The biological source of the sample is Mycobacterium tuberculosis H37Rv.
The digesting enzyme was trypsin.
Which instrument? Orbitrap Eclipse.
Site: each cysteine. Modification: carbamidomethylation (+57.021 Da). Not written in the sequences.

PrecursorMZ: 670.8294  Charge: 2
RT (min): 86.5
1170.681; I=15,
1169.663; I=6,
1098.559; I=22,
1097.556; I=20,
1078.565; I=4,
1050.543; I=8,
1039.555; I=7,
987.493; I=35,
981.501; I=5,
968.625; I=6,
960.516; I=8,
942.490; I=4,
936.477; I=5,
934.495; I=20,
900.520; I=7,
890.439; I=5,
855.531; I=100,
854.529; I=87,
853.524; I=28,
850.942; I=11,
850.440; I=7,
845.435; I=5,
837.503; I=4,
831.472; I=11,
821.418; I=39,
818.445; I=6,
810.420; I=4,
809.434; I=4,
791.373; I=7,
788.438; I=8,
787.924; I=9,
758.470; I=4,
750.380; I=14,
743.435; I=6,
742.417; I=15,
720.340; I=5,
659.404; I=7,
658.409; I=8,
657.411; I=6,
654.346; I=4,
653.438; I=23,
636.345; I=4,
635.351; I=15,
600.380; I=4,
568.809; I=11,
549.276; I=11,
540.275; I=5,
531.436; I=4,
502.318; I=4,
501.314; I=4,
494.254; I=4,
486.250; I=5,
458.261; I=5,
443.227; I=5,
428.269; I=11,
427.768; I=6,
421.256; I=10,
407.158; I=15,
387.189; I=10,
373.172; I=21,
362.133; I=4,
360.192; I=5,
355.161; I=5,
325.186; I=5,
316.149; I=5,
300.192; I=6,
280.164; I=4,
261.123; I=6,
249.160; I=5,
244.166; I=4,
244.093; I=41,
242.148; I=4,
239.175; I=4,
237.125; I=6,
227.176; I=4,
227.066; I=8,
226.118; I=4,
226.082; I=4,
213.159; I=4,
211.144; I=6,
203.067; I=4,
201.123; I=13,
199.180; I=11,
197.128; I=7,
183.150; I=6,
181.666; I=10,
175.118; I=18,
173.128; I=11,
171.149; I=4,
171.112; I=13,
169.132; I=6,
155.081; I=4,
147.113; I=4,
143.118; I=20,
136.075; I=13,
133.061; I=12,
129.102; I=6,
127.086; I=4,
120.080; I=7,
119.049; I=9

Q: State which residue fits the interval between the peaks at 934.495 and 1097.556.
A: Gap 163.061: tyrosine (Y), residue mass 163.063.

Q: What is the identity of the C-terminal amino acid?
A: That is arginine (R).

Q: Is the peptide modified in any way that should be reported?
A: No, there is none to report.

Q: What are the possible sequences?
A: DQYIADVDFVR
Conf.: 0.99

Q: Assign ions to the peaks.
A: 120.080 = immonium F, 136.075 = immonium Y, 175.118 = y1, 226.082 = b2-H2O, 227.066 = b2-NH3, 244.093 = b2, 407.158 = b3, 421.256 = y3, 540.275 = y9-H2O 2+, 549.276 = y9 2+, 635.351 = y5, 750.380 = y6, 821.418 = y7, 934.495 = y8, 1097.556 = y9, 1098.559 = y9 M+1
Likely co-fragmented peptide: AVSDIPVGVGLGVR (2+), giving 171.112 = b2, 373.172 = b4, 501.314 = y5, 600.380 = y6, 853.524 = y9